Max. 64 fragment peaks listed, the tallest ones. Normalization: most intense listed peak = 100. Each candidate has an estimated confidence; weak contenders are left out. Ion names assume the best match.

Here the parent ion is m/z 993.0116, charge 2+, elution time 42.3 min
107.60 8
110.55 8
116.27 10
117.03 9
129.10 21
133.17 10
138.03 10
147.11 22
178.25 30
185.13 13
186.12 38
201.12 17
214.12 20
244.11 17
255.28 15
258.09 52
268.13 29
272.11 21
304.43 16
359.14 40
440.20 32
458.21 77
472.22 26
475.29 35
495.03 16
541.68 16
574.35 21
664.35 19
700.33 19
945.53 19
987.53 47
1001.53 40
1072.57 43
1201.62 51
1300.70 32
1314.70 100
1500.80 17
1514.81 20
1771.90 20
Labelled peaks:
m/z 129.10: y_1-H2O
m/z 147.11: y_1
m/z 186.12: a_2
m/z 214.12: b_2
m/z 359.14: int PC[Carbamidomethyl]T
m/z 458.21: int VPC[Carbamidomethyl]T
m/z 475.29: y_4
m/z 574.35: y_5
m/z 700.33: int PC[Carbamidomethyl]TVIE
m/z 1001.53: y_9
m/z 1072.57: y_10
m/z 1201.62: y_11
m/z 1314.70: y_12
m/z 1514.81: y_14
m/z 1771.90: y_16
Ranked matches: {"NVPC[Carbamidomethyl]TVIEAGPC[Propionamide]VVTQVK": 0.70}

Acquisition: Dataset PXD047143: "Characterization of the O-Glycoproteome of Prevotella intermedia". The material is from Prevotella intermedia ATCC 25611 = DSM 20706. The sample: strain: ATCC 25611. Proteolytic enzyme: trypsin. The instrument was Orbitrap Fusion Lumos.